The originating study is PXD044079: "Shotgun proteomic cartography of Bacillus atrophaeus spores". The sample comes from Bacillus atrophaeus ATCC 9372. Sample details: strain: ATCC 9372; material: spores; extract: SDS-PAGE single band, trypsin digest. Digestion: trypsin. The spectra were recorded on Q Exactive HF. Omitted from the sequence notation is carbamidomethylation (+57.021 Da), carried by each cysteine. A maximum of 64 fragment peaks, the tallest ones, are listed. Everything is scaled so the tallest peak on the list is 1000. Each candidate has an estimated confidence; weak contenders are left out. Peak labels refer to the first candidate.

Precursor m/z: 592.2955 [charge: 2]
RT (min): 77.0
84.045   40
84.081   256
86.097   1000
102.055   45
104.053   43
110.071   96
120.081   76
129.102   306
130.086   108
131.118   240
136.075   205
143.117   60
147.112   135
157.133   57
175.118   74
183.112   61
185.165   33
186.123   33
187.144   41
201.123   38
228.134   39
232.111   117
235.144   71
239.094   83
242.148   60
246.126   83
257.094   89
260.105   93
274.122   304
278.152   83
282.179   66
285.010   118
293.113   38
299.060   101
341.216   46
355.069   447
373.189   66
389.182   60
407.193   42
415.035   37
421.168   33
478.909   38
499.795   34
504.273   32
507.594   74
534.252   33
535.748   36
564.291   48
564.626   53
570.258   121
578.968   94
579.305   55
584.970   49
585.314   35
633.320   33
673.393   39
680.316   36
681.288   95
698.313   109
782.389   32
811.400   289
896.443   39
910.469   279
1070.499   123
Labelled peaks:
147.112 y1
278.152 y2
407.193 y3
570.258 y4
698.313 y5
811.400 y6
910.469 y7
1070.499 y8
535.748 y8^2
274.122 b2
373.189 b3
129.102 y1-H2O
130.086 y1-NH3
389.182 y3-H2O
681.288 y5-NH3
246.126 a2
232.111 internal-CV-CO
242.148 internal-IQ
260.105 internal-CV
293.113 internal-YE
341.216 internal-VIQ
421.168 internal-QYE
534.252 internal-IQYE
84.045 imm. E-H2O
84.081 imm. K-NH3
86.097 imm. L/I
102.055 imm. E
104.053 imm. M
136.075 imm. Y
Sequence: ICVIQYEMK
Posterior probability: 99%
Modified residues: only the fixed ones
Formula: C52H86N12O15S2
Calculated mass: 1182.5777 Da
Mass error: -1.1 ppm
Explained intensity: 62%
Cleavages seen: 8 of 8
Protein: Amidohydrolase (BATR1942_02220, A0ABN3Z6H7)
Protein positions: 230-238
Species: Bacillus atrophaeus
Precursor neutral mass: 1182.576 Da
Residues whose order the peaks leave open: none